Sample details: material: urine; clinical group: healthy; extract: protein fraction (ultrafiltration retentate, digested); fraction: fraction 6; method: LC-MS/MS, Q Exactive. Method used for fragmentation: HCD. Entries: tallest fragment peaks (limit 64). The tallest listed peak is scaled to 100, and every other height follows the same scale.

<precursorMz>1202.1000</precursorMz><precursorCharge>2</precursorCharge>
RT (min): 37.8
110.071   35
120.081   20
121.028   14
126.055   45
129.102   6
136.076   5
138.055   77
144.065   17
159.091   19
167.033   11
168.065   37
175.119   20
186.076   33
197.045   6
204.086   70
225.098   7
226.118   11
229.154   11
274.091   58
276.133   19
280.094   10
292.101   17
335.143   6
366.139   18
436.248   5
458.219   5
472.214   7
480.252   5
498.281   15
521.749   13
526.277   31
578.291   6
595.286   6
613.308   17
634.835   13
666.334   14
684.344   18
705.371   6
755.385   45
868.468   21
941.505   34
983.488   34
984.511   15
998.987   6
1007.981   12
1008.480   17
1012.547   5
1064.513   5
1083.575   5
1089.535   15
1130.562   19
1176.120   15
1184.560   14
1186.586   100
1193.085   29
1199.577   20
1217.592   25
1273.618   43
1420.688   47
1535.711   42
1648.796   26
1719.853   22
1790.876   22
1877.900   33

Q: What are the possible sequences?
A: FQLHSAALDFSPPGTEVSALC(cam)R - 90%

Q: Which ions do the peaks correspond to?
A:
immonium H 110.071
immonium F 120.081
y1 175.119
internal-HS 225.098
b2 276.133
a4 498.281
b4 526.277
b5 613.308
b6-H2O 666.334
b6 684.344
y6 705.371
b7 755.385
b8 868.468
b9 983.488
y19-H2O²⁺ 998.987
y19²⁺ 1007.981
y19²⁺ iso1 1008.480
y10 1089.535
b10 1130.562
y11 1186.586
parent-H2O²⁺ 1193.085
b11-H2O 1199.577
b11 1217.592
y12 1273.618
y13 1420.688
y14 1535.711
y15 1648.796
y17 1790.876
y18 1877.900

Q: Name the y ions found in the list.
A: y1, y6, y10, y11, y12, y13, y14, y15, y17, y18 and y19.

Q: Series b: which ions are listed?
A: b2, b4, b5, b6, b7, b8, b9, b10 and b11.